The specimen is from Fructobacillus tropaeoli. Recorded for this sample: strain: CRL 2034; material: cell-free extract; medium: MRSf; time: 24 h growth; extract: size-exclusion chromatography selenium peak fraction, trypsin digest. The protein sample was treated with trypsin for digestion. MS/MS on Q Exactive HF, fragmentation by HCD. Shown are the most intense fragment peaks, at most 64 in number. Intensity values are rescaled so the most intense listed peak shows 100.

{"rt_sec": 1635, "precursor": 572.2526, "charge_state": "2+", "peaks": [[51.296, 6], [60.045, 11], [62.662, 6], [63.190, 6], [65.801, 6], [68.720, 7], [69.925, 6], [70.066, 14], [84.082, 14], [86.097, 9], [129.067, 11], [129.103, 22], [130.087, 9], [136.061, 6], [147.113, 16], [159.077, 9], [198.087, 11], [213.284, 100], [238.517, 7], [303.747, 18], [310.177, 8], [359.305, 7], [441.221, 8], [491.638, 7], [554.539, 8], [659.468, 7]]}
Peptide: AGSADTAEMYK
ID confidence: 90%
PTMs: none | Elemental formula: C47H74N12O19S | Matched intensity: 32% | Backbone bonds with an ion: 4 of 10 | Order taken from the database: A1-G2, S3-E8
Identified fragments: 147.113 (y1) | 310.177 (y2) | 441.221 (y3) | 129.067 (b2) | 129.103 (y1-H2O) | 130.087 (y1-NH3) | 198.087 (b3-H2O) | 60.045 (immonium S) | 84.082 (immonium K-NH3)